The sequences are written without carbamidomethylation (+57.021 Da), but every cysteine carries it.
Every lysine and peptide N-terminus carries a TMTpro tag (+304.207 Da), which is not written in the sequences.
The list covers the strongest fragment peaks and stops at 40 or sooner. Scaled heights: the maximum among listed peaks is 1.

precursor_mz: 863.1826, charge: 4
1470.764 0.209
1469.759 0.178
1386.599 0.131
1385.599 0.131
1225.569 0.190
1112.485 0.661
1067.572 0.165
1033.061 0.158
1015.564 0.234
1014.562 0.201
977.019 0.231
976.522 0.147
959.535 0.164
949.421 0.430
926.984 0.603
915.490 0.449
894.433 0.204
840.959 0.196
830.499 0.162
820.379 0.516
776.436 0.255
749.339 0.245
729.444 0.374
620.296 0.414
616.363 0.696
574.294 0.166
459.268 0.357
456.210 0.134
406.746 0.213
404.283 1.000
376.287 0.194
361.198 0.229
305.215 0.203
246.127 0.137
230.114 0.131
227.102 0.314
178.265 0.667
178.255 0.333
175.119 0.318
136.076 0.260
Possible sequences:
1. VPDITECKEGDVLCIYEAEMQWR: confident, 99%
Mods: only the fixed ones | Formula: C138[13C]14H239N33[15N]4O47S3 | Precursor mass error: +1.5 ppm | Explained intensity: 66% | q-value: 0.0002 | Source protein: NADH dehydrogenase [ubiquinone] 1 beta subcomplex subunit 10 (Ndufb10, Q9DCS9) | Observed mass: 3448.701 Da
Annotation: immonium Y 136.076, y1 175.119, cleaved tag 305.215, y2 361.198, a1 376.287, b1 404.283, b3 616.363, y4 620.296, b4 729.444, y5 749.339, b8++ 776.436, y6 820.379, b5 830.499, b9++ 840.959, b11++ 926.984, y7 949.421, b6 959.535, b12++ 976.522, b12++ isotope 977.019, b13++ 1033.061, y8 1112.485, y9 1225.569, y10 1385.599, y10 isotope 1386.599

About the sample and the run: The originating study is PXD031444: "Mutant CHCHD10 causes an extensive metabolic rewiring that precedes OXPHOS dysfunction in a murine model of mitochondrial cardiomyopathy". Derived from Mus musculus. Recorded for this sample: material: heart. The digestion used trypsin. Run on Orbitrap Fusion Lumos, fragmented with HCD.